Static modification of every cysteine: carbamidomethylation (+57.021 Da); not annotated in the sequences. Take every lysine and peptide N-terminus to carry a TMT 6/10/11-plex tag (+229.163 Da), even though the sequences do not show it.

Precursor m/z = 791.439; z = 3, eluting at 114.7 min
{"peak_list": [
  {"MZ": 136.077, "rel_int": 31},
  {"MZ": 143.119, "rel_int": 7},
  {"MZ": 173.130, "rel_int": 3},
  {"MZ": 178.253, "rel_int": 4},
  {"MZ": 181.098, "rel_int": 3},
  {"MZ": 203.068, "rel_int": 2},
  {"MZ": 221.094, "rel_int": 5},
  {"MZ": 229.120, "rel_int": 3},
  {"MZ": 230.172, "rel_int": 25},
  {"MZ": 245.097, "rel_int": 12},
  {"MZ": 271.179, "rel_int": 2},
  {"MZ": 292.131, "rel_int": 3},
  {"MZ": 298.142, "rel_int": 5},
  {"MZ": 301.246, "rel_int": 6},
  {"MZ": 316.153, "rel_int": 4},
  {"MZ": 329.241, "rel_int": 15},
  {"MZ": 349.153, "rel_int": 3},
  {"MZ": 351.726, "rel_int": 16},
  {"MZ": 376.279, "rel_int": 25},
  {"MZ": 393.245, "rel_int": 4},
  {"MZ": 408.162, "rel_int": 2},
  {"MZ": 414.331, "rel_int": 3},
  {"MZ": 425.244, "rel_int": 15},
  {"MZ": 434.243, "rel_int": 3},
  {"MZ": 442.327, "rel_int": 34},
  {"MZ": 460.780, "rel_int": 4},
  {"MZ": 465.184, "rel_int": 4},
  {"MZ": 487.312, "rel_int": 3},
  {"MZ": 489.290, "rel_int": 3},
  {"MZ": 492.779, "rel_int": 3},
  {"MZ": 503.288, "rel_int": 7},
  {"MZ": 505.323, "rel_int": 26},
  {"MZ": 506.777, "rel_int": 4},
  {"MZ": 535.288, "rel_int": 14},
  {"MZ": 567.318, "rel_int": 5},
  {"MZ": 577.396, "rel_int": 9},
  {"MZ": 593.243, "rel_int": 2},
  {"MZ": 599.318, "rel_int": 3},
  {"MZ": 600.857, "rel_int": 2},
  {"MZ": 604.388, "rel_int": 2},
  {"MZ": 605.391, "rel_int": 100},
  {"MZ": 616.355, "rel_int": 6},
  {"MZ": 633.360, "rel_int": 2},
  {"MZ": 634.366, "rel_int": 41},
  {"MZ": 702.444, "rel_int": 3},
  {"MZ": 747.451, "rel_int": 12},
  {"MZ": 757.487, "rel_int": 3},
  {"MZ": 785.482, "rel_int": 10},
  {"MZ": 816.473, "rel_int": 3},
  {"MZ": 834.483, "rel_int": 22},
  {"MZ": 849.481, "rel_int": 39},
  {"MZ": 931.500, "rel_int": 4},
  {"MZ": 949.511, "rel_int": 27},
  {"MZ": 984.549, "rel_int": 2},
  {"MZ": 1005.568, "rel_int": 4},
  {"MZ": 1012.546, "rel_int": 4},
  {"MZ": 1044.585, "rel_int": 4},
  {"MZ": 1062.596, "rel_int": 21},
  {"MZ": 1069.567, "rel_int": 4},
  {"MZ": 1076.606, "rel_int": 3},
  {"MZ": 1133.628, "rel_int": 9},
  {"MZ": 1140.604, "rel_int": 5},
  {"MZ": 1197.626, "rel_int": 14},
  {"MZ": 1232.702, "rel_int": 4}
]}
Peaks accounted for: 136.077: immonium Y, 203.068: internal DS, 221.094: internal YG, 229.120: internal ID, 230.172: intact tag, 245.097: internal PM[+15.9949], 292.131: internal YGA, 298.142: internal IDS-H2O, 301.246: a1, 316.153: internal IDS, 329.241: b1, 349.153: internal YGAG, 376.279: y1, 408.162: internal YPM[+15.9949], 414.331: a2, 442.327: b2, 465.184: internal PM[+15.9949]YG, 487.312: y2-H2O, 505.323: y2, 577.396: a3, 593.243: internal PM[+15.9949]YGAG, 605.391: b3, 616.355: y3-H2O, 634.366: y3, 702.444: b4, 747.451: y4, 785.482: b5-CH4SO, 816.473: y5-H2O, 834.483: y5, 849.481: b5, 931.500: y6-H2O, 949.511: y6, 984.549: a6, 1005.568: b7-CH4SO, 1012.546: b6, 1044.585: y7-H2O, 1062.596: y7, 1069.567: b7, 1076.606: b8-CH4SO, 1133.628: b9-CH4SO, 1140.604: b8, 1197.626: b9, 1232.702: y9
Leading candidate: VLYPM[+15.9949]YGAGIIDSIEEK (confident)
Modifications: oxidation on M5; Chemical formula: C103[13C]8H176N20[15N]2O32S; Share of listed intensity explained: 84%; Organism: Desulfitobacterium hafniense; Observed mass: 2371.295 Da; Residues the ladder does not order: none

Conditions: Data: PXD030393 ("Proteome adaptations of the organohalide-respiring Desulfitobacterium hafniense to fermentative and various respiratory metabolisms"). The sample was obtained from Desulfitobacterium hafniense DCB-2. Proteins were cut into peptides with trypsin. MS instrument: Orbitrap Fusion Lumos | fragmentation: HCD.